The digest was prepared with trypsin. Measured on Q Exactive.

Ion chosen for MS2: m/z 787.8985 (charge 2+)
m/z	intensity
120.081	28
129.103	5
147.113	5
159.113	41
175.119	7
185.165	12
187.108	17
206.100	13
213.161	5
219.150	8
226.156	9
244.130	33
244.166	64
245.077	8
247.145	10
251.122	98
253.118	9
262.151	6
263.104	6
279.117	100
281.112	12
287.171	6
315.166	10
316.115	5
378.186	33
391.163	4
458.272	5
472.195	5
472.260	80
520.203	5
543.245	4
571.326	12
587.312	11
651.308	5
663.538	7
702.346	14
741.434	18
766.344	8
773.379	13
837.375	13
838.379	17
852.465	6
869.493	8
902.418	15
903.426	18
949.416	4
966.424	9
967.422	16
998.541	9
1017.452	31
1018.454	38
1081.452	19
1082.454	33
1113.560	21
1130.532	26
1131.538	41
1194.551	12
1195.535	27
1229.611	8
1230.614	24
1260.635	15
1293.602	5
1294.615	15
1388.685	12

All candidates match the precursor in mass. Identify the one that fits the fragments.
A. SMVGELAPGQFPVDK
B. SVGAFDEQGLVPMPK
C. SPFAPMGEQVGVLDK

SVGAFDEQGLVPMPK, option B. Matched fragment ions of the b and y series: 1 for A, 13 for B and 1 for C.

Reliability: confident, 99%
Assigned peaks: 120.081 [imm. F], 129.103 [y1-H2O], 147.113 [y1], 159.113 [a2], 187.108 [b2], 226.156 [y2-H2O], 244.130 [b3], 244.166 [y2], 287.171 [a4], 315.166 [b4], 391.163 [internal GAFD], 472.260 [y4], 520.203 [internal FDEQ], 571.326 [y5], 741.434 [y7], 852.465 [y8-NH3], 869.493 [y8], 998.541 [y9], 1113.560 [y10], 1260.635 [y11], 1388.685 [y13]
Looks chimeric with: MFVLDEADEM(+15.99)LSR (2+), giving 175.119 [y1], 262.151 [y2], 279.117 [b2], 378.186 [b3], 766.344 [y6], 837.375 [y7], 966.424 [y8], 1081.452 [y9], 1293.602 [y11]